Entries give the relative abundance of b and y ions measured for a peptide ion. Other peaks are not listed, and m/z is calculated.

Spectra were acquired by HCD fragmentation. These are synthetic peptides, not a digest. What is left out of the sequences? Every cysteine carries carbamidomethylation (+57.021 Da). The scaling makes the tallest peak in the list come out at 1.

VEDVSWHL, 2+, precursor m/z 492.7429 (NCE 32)
132.102  0.210 "y1";
229.118  0.390 "b2";
269.161  1.000 "y2";
321.174  0.010 "y5²⁺";
344.145  0.240 "b3";
455.240  0.190 "y3";
542.272  0.320 "y4";
641.341  0.160 "y5";
756.367  0.530 "y6";
885.410  0.330 "y7"

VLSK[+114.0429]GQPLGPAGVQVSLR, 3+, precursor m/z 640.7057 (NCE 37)
175.119  0.150 "y1";
213.160  0.160 "b2";
288.203  0.030 "y2";
300.192  0.010 "b3";
364.208  0.010 "b6²⁺";
375.235  0.150 "y3";
463.775  0.140 "y9²⁺";
474.303  0.180 "y4";
492.285  0.060 "y10²⁺";
542.330  0.030 "b4";
597.354  0.050 "y12²⁺";
599.351  0.030 "b5";
602.362  0.440 "y5";
610.343  0.030 "b12²⁺";
701.430  0.140 "y6";
727.410  0.210 "b6";
758.452  0.750 "y7";
824.462  0.020 "b7";
829.489  0.460 "y8";
926.542  0.530 "y9";
937.547  0.040 "b8";
983.563  1.000 "y10";
994.568  0.050 "b9";
1096.647  0.080 "y11";
1193.700  0.300 "y12";
1378.780  0.050 "y14"

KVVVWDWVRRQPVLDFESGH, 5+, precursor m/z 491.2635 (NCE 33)
150.569  0.010 "y3²⁺";
156.077  1.000 "y1";
213.098  0.210 "y2";
228.171  0.060 "b2";
288.624  0.020 "y5²⁺";
300.130  0.450 "y3";
327.239  0.140 "b3";
426.307  0.080 "b4";
429.173  0.110 "y4";
484.946  0.010 "b11³⁺";
550.319  0.050 "b13³⁺";
575.966  0.060 "y14³⁺";
588.014  0.030 "b14³⁺";
614.308  0.100 "y15³⁺";
626.356  0.190 "b15³⁺";
676.334  0.100 "y16³⁺";
718.393  0.010 "b17³⁺";
939.031  0.050 "b15²⁺"

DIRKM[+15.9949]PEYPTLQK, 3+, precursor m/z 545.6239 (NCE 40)
147.113  0.804 "y1";
229.118  0.072 "b2";
257.161  0.412 "b4²⁺";
275.171  0.402 "y2";
293.682  0.258 "y5²⁺";
330.679  0.124 "b5²⁺";
379.205  0.103 "b6²⁺";
385.219  0.278 "b3";
388.255  0.381 "y3";
443.726  0.278 "b7²⁺";
489.303  0.258 "y4";
513.314  0.587 "b4";
525.258  0.361 "b8²⁺";
573.784  0.093 "b9²⁺";
586.356  1.000 "y5";
624.308  0.155 "b10²⁺";
660.350  0.278 "b5";
749.419  0.278 "y6";
886.445  0.165 "b7";
975.515  0.113 "y8";
1049.508  0.165 "b8"